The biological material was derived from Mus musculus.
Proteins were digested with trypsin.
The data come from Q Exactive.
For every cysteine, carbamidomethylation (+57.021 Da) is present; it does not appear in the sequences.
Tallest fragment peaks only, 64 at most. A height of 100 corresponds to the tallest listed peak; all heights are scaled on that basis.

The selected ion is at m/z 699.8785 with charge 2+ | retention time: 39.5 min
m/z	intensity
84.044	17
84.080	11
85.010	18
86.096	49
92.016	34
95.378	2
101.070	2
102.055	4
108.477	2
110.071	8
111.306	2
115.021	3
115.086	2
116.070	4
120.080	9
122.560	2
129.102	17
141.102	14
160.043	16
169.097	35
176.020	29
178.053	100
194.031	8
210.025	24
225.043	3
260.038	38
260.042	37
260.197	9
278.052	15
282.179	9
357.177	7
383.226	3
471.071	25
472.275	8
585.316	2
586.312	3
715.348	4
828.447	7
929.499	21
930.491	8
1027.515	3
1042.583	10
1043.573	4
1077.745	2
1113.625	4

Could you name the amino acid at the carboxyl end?
The residue is lysine (K).

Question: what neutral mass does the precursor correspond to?
First m/z − 1.00728, then × 2: 1397.742 Da.

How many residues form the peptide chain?
It has 13 residues.

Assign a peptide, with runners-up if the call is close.
STPAITLENPDIK
Certainty: 0.99
Competing matches: none

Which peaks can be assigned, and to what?
260.20,y2
472.28,y4
586.31,y5
828.45,y7
929.50,y8
1042.58,y9
1113.63,y10
357.18,b4
129.10,y1-H2O
84.04,immonium E-H2O
84.08,immonium K-NH3
86.10,immonium L/I
102.06,immonium E

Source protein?
NADH-cytochrome b5 reductase 3 (Cyb5r3, Q9DCN2), residues 30 to 42.

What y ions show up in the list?
y2, y4, y5, y7, y8, y9 and y10.